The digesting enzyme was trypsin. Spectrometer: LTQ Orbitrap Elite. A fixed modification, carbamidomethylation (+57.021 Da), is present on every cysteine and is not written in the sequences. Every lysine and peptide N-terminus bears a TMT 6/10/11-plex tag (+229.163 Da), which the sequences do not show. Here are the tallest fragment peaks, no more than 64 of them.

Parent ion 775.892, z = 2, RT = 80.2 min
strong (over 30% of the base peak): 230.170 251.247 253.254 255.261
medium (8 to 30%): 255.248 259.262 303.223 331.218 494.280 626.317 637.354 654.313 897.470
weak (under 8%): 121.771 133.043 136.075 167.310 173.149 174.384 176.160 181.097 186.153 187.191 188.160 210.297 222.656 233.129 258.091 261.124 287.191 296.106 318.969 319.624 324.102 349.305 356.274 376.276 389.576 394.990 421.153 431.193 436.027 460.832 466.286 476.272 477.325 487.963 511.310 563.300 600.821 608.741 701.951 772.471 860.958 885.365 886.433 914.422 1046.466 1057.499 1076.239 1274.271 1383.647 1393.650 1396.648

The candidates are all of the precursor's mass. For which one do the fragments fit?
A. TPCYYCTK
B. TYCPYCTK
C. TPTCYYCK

B, sequence TYCPYCTK.

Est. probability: 0.99
Labelled peaks:
C(cam) immonium: 133.043
Y immonium: 136.075
cleaved tag: 230.170
a1: 303.223
b1: 331.218
y1: 376.276
int. YCP: 421.153
a2: 466.286
b2-H2O: 476.272
y2: 477.325
b2: 494.280
a3: 626.317
y3: 637.354
b3: 654.313
a5: 886.433
y5: 897.470
b5: 914.422
y6: 1057.499